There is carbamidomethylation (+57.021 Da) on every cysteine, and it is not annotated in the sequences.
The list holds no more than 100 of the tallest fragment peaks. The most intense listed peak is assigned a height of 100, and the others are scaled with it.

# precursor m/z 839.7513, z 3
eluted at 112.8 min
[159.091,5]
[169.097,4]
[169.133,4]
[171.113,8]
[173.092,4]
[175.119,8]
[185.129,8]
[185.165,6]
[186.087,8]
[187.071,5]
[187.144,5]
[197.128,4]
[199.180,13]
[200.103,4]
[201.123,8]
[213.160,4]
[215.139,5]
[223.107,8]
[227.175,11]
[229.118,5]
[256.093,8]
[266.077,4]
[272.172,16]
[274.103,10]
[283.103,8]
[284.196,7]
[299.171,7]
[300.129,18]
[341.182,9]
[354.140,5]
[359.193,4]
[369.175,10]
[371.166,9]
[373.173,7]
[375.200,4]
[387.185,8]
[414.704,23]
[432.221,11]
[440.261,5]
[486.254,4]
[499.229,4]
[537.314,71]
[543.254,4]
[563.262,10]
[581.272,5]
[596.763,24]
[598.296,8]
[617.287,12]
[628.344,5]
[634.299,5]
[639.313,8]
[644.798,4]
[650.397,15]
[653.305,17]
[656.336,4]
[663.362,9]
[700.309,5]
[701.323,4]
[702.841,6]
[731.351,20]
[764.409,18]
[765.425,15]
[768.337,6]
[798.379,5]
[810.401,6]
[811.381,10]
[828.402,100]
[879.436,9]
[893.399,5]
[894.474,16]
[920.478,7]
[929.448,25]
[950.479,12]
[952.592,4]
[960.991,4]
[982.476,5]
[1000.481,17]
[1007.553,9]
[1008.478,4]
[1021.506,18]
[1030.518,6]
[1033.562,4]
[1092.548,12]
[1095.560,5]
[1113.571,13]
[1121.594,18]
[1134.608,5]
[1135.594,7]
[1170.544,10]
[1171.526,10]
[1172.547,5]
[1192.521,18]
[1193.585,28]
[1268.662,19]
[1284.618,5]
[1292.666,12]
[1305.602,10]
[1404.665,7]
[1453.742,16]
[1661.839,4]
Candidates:
1) NGQAQVAESGLDLVLATPPAMGGNGK with a sodium ion in place of a proton (+21.982 Da); the site is not settled - probable, 90%
Species: Ruegeria pomeroyi | Measured neutral mass: 2516.232 Da
Peak assignments:
- 828.40: y9
- 1193.59: y25-NH3^2
- 929.45: y10
- 414.70: y9^2
- 731.35: y8
- 1192.52: b12
- 300.13: b3
- 1000.48: y11
- 1113.57: y12
- 432.22: y5
- 274.10: internal ESG
- 563.26: y6
- 1305.60: b13
- 811.38: y9-NH3
- 371.17: b4
- 663.36: y14^2
- 598.30: b6
- 256.09: internal ESG-H2O
- 387.19: internal VAES
- 283.10: b3-NH3
- 299.17: internal AQV
- 284.20: internal VLA
- 1404.67: b14
- 1095.56: y12-H2O
- 982.48: y11-H2O
- 798.38: b8
- 634.30: y7
- 354.14: b4-NH3
- 581.27: b6-NH3
- 375.20: y4
- 499.23: b5

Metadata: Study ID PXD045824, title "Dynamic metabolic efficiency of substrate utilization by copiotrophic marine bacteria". The study covers Alteromonas macleodii and Ruegeria pomeroyi DSS-3. Protein cleavage by trypsin. Data acquired on Orbitrap Fusion.